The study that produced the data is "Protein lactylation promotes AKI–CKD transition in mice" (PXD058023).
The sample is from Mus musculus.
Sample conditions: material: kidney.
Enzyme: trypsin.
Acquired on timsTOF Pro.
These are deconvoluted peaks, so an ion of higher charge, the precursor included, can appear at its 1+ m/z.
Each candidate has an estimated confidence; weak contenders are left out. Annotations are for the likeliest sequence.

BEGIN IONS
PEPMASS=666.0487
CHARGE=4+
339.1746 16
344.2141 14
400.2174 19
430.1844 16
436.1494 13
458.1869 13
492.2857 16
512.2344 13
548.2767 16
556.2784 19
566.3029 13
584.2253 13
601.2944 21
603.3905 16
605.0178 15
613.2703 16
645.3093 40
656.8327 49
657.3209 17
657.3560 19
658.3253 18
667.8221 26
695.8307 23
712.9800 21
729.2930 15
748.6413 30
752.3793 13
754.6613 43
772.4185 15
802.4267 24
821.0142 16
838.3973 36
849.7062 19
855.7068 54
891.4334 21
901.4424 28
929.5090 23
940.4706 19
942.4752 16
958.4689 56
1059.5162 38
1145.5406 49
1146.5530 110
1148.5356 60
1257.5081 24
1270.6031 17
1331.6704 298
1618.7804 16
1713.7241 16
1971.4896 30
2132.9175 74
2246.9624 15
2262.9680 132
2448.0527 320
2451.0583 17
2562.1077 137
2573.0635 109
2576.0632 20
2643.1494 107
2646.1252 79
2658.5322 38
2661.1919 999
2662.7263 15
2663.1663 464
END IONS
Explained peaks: 344.2141 = y6^2, 802.4267 = y7 +D, 1148.5356 = y10 +C(+57.02)AD, 695.8307 = y12^2 +LE, 752.3793 = y13^2 +L, 1618.7804 = y14 +D, 838.3973 = y15^2 +G, 2132.9175 = y18 +C(+57.02)C(+57.02)H, 754.6613 = y19^3 +E, 2448.0527 = y20 +K(+58.01), 2562.1077 = y21 +N, 400.2174 = b3 +VNK(+58.01), 512.2344 = b4-17
Peptide call: VNK(+58.01)EC(+57.02)C(+57.02)HGDLLEC(+57.02)ADDRAELAK (prob. 70%)
Neutral mass: 2660.166 Da